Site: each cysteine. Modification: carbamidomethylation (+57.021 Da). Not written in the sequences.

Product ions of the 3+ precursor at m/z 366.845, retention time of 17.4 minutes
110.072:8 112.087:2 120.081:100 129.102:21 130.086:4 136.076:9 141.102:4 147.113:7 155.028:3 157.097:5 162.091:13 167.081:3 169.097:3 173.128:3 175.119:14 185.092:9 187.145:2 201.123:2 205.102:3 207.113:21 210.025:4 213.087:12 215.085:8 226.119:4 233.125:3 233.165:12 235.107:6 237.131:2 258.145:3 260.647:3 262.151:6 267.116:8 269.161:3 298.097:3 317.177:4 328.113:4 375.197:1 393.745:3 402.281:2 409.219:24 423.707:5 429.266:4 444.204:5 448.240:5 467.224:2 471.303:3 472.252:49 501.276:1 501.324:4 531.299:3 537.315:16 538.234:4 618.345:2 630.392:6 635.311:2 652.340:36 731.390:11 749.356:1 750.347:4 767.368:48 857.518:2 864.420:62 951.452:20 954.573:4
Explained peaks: immonium R-NH3 (112.09), immonium F (120.08), int SP-CO (157.10), int SP-H2O (167.08), y1+ (175.12), int SP (185.09), a2+ (207.11), int PD (213.09), b2+ (235.11), y4-NH3++ (260.65), y2+ (262.15), y4++ (269.16), int PDD (328.11), y3+ (409.22), y7-H2O++ (423.71), y8-H2O++ (467.22), y4+ (537.32), y5-NH3+ (635.31), y5+ (652.34), y6-H2O+ (749.36), y6-NH3+ (750.35), y6+ (767.37), y7+ (864.42), y8+ (951.45)
Proposed peptide: FSPDDKFSR, 0.99
Modified residues: none; Bonds covered: 8 of 8; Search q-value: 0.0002; Measured neutral mass: 1097.513 Da

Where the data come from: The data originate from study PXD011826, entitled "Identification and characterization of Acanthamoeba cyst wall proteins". The sample comes from Acanthamoeba castellanii str. Neff. Proteomic identification of cyst wall proteins of Acanthamoeba castellanii from purified mature cyst walls. Biological replicates were digested in solution or in gel with trypsin or chymotrypsin and analysed by LC-MS/MS to identify lectin families. Conditions of this sample: strain: Neff; material: purified mature cyst walls. Peptides were generated by digestion with trypsin.